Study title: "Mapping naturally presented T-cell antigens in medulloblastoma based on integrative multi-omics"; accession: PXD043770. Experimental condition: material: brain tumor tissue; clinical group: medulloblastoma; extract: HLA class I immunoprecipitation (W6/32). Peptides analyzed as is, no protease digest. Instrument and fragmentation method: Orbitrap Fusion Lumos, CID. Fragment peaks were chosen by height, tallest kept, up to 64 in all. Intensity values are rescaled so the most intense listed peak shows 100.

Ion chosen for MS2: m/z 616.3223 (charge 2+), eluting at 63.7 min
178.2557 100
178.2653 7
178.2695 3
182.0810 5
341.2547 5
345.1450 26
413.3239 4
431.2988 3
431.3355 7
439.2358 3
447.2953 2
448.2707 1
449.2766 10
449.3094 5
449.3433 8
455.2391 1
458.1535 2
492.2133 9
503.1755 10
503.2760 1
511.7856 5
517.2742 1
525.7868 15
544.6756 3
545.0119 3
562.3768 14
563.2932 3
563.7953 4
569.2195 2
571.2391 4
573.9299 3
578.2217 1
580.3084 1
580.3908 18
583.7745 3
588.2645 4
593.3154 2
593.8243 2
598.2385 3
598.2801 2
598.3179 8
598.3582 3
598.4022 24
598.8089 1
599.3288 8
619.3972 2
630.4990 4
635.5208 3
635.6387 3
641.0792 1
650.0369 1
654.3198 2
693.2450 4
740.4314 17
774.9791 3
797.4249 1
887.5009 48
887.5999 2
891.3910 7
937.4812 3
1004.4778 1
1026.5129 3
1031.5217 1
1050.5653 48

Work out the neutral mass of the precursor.
1230.630 Da, where the mass equals 2 times (m/z − 1.00728).

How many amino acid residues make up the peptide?
It contains 10 residues.

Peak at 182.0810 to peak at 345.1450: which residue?
Gap: 163.0640 | Match: tyrosine (Y) | Residue mass: 163.0633

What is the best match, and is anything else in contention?
KVINDGLFYY
Certainty: 0.99

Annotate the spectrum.
182.0810: y1; 345.1450: y2; 492.2133: y3; 891.3910: y7; 1004.4778: y8; 341.2547: b3; 740.4314: b7; 887.5009: b8; 1050.5653: b9; 525.7868: b9^2; 517.2742: b9-NH3^2

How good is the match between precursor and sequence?
The mass error is +1.3 ppm, as the calculated m/z is 616.3215.

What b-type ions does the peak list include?
b3, b7, b8 and b9.

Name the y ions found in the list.
y1, y2, y3, y7 and y8.